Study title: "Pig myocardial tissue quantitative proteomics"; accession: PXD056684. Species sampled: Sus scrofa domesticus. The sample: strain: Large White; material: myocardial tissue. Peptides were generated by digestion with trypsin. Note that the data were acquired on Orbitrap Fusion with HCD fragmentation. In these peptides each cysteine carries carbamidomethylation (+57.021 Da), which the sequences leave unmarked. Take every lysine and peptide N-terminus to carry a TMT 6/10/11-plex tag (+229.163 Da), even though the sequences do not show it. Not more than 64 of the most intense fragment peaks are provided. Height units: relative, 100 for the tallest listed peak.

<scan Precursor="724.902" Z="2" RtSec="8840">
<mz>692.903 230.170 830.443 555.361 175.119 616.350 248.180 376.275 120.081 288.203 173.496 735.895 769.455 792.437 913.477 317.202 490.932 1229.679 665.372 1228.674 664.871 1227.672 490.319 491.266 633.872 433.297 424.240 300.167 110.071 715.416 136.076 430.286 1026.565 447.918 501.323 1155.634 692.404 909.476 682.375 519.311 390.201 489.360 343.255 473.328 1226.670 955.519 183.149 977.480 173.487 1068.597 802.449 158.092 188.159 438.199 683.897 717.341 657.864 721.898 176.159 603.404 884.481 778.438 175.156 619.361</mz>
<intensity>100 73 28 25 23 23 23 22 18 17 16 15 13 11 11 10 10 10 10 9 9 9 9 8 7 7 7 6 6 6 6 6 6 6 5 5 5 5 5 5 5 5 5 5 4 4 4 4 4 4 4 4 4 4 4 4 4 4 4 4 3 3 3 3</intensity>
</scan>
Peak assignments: [(158.092, "y1-NH3"), (175.119, "y1"), (230.170, "intact tag"), (317.202, "b1"), (430.286, "b2"), (473.328, "a3"), (501.323, "b3"), (555.361, "y5-CH4SO"), (616.350, "b4"), (619.361, "y5"), (692.903, "prec-CH4SO^2"), (715.416, "b5"), (769.455, "y7-CH4SO"), (802.449, "a6"), (830.443, "b6"), (884.481, "y8-CH4SO"), (913.477, "b7-CH4SO"), (955.519, "y9-CH4SO"), (977.480, "b7"), (1026.565, "b8-CH4SO"), (1068.597, "y10-CH4SO")]
Peptide matches:
- SLADVDM(ox)ILAR: very high, 98%
Modifications: oxidation on M7 | Formula: C59[13C]4H110N15[15N]O20S | Calculated mass: 1447.7908 Da | Explained intensity: 52% | Bond coverage: 8 of 10 | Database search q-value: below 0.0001 | Neutral mass: 1447.789 Da | Stretches of unproven order: I8-A10